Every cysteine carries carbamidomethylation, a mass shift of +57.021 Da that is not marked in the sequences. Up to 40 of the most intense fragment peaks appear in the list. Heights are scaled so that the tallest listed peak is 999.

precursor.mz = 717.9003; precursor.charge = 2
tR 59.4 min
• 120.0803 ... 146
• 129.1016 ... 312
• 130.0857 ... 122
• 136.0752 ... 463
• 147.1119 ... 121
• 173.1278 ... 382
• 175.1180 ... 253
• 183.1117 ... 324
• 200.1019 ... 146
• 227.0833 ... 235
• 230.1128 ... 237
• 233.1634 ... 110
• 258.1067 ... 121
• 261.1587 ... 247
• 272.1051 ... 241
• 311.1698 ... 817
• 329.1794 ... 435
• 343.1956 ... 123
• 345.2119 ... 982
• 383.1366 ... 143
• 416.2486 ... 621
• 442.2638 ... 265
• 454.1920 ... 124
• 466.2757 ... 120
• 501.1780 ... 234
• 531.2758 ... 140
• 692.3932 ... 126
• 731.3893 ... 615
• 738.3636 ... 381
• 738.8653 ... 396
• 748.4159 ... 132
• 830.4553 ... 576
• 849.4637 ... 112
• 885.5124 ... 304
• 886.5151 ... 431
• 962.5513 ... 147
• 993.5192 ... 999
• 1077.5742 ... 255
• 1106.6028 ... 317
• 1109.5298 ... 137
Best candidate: VTQLYVSIDAPTK, probability 90%
Modifications: none; Theoretical neutral mass: 1433.7766 Da; Precursor mass error: +6.6 ppm; Backbone bonds with an ion: 8 of 12; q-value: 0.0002; From protein: S-adenosyl-L-methionine-dependent tRNA 4-demethylwyosine synthase (TYW1, Q08960); Observed mass: 1433.786 Da; Order not shown by the fragments: V1-Q3, S7-I8, P11-T12
Fragment ions:
• 120.0803 ... 146 n/a
• 129.1016 ... 312 y1-H2O
• 130.0857 ... 122 y1-NH3
• 136.0752 ... 463 imm. Y
• 147.1119 ... 121 y1
• 173.1278 ... 382 a2
• 175.1180 ... 253 n/a
• 183.1117 ... 324 b2-H2O
• 200.1019 ... 146 n/a
• 227.0833 ... 235 n/a
• 230.1128 ... 237 int(TQ)
• 233.1634 ... 110 n/a
• 258.1067 ... 121 n/a
• 261.1587 ... 247 n/a
• 272.1051 ... 241 n/a
• 311.1698 ... 817 b3-H2O
• 329.1794 ... 435 b3
• 343.1956 ... 123 int(TQL)
• 345.2119 ... 982 y3
• 383.1366 ... 143 n/a
• 416.2486 ... 621 y4
• 442.2638 ... 265 b4
• 454.1920 ... 124 n/a
• 466.2757 ... 120 n/a
• 501.1780 ... 234 n/a
• 531.2758 ... 140 y5
• 692.3932 ... 126 n/a
• 731.3893 ... 615 y7
• 738.3636 ... 381 n/a
• 738.8653 ... 396 n/a
• 748.4159 ... 132 n/a
• 830.4553 ... 576 y8
• 849.4637 ... 112 n/a
• 885.5124 ... 304 n/a
• 886.5151 ... 431 n/a
• 962.5513 ... 147 n/a
• 993.5192 ... 999 y9
• 1077.5742 ... 255 n/a
• 1106.6028 ... 317 y10
• 1109.5298 ... 137 n/a

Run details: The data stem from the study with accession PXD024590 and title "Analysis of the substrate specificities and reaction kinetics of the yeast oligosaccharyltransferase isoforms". This sample is of Saccharomyces cerevisiae origin. Sample details: strain: BY4742 derivative; material: purified oligosaccharyltransferase complex; genotype: OST3 complex only (ost6 deletion, OST3 overexpression, OST4-1D4 tag); extract: tryptic peptides, EndoH deglycosylated. Proteins were cut into peptides with trypsin. Fragmentation was carried out by HCD, with Q Exactive as the instrument.